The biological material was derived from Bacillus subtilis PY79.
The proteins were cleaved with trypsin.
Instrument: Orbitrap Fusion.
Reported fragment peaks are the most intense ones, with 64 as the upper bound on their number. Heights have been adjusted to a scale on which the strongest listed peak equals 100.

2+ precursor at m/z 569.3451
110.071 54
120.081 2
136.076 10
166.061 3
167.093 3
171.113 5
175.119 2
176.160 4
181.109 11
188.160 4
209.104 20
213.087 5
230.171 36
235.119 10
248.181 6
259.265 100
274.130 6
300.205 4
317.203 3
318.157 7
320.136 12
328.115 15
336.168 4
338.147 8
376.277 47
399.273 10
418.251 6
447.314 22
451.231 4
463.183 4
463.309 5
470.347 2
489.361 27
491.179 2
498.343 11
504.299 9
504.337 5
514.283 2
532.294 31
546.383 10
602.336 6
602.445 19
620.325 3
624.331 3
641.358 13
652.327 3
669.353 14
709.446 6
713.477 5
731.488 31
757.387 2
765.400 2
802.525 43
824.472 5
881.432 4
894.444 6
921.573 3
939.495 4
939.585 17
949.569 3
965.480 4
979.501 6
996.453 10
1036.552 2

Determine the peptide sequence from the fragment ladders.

With m/z 569.3451 and charge 2+, the precursor has a neutral mass of 1136.676 Da.

Series: y; read from: C-terminus; start: water plus a proton (19.018):
y1 376.277: +357.259 = K(+229.16)
y2 489.361: +113.084 = L/I
y3 602.445: +113.084 = L/I
y4 731.488: +129.043 = E
y5 802.525: +71.037 = A
y6 939.585: +137.060 = H
Whole peptide (MH+) minus the last y ion: 198.10 = possibly P + T

The steps fix (198.10 Da)HAELLK[+229.1629], where a mass stands for residues that they leave open. I and L are not distinguished.

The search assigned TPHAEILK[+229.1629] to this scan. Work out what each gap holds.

198.10: TP, 198.100 by calculation
Whole peptide: calculated 1136.676 Da, measured 1136.676.

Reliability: 99%
Fragment assignments: 376.277 (y1), 489.361 (y2), 602.445 (y3), 731.488 (y4), 802.525 (y5), 939.585 (y6), 336.168 (b3), 713.477 (y4-H2O), 921.573 (y6-H2O), 318.157 (b3-H2O), 171.113 (a2), 320.136 (internal HAE-H2O), 338.147 (internal HAE), 451.231 (internal HAEI), 110.071 (imm. H), 230.171 (tag ion)